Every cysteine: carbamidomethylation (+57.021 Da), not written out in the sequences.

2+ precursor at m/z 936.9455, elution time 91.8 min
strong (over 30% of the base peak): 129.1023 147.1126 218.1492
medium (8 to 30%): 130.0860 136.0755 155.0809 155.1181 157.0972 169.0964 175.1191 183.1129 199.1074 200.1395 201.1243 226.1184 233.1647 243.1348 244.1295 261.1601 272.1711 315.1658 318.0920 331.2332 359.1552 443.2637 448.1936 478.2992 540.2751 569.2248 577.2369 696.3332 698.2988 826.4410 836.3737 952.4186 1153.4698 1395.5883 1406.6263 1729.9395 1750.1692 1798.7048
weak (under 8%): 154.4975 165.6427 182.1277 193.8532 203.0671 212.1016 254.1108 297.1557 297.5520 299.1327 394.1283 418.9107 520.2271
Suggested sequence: KADKDYDDSDLEFLAK, probability 0.99
Elemental formula: C82H125N19O31 | Intensity explained: 67% | Precursor neutral mass: 1871.876 Da | Stretches of unproven order: K1-A2, D5-D7, D8-D10, L11-E12
Fragment matches: y1-18 at 129.1023, y2 at 218.1492, y1 at 147.1126, y1-17 at 130.0860, Imm-Y at 136.0755, b12 at 1395.5883, b3 at 315.1658, b2 at 200.1395, y3 at 331.2332, b5-18 at 540.2751, y4 at 478.2992, int DK at 244.1295, b4 at 443.2637, b10^2+ at 577.2369, b10 at 1153.4698, b2-17 at 183.1129, int FL-28 at 233.1647, y2-17 at 201.1243, int DKD at 359.1552, int LE at 243.1348, b12^2+ at 698.2988, b7 at 836.3737, int FL at 261.1601, int DDS at 318.0920, b3-18 at 297.1557, b2-18 at 182.1277, int DS at 203.0671

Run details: The sample comes from Chlamydomonas reinhardtii. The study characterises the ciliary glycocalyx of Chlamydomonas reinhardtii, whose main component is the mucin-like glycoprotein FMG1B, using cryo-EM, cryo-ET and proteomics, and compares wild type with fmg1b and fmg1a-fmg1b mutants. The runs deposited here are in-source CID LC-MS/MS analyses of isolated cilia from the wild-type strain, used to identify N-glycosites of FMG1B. Isolated cilia lysed in Tris/SDS buffer with sonication, 60 µg protein digested with trypsin and desalted; nano-LC on a 50 cm C18 column, Q Exactive HF, in-source collision-induced dissociation MS/MS for N-glycopeptide identification. Conditions of this sample: strain: M32; genotype: wild type; material: isolated cilia. Digestion was done with trypsin. Acquisition: HCD on Q Exactive HF.